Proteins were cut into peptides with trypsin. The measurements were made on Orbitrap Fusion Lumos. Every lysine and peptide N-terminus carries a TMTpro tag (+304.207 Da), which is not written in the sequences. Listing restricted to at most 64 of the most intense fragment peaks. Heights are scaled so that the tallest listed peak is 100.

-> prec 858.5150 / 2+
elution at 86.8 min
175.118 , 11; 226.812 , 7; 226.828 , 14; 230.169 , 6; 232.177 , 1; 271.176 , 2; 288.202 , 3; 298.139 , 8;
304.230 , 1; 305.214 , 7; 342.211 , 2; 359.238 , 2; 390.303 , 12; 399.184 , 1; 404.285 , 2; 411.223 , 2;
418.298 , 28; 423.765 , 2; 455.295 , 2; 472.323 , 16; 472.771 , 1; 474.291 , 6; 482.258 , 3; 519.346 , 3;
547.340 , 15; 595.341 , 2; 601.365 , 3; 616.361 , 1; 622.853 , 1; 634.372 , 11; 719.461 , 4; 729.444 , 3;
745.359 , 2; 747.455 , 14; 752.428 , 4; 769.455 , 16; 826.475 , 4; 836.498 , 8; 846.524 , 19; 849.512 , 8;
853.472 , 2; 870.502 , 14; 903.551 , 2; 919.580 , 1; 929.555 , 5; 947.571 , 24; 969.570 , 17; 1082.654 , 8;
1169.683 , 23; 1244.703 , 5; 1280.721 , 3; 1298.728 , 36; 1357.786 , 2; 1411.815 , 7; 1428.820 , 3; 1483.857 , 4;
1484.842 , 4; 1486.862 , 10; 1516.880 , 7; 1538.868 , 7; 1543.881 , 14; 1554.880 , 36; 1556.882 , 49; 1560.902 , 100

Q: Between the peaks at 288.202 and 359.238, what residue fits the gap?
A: The residue mass of alanine (A) is 71.037, which matches the gap of 71.036.

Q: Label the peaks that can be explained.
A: y1 (175.118); y2-NH3 (271.176); y2 (288.202); int. PAE (298.139); whole tag (305.214); y3-NH3 (342.211); y3 (359.238); a1 (390.303); int. TPAE (399.184); int. PAEL (411.223); b1 (418.298); y4-NH3 (455.295); y4 (472.323); int. PAELA (482.258); a2 (519.346); b2 (547.340); int. PAELAL (595.341); y5 (601.365); b3-H2O (616.361); b3 (634.372); a4 (719.461); b4-H2O (729.444); b4 (747.455); y7-NH3 (752.428); y7 (769.455); b5 (846.524); parent-H2O²⁺ (849.512); y8-NH3 (853.472); y8 (870.502); a6 (919.580); b6-H2O (929.555); b6 (947.571); y9 (969.570); y10 (1082.654); y11 (1169.683); b9 (1244.703); y12-H2O (1280.721); y12 (1298.728); b10 (1357.786); b11 (1428.820)

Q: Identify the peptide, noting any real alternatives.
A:
#1 IESLVTPAELALR [0.99]

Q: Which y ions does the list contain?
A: y1, y2, y3, y4, y5, y7, y8, y9, y10, y11 and y12.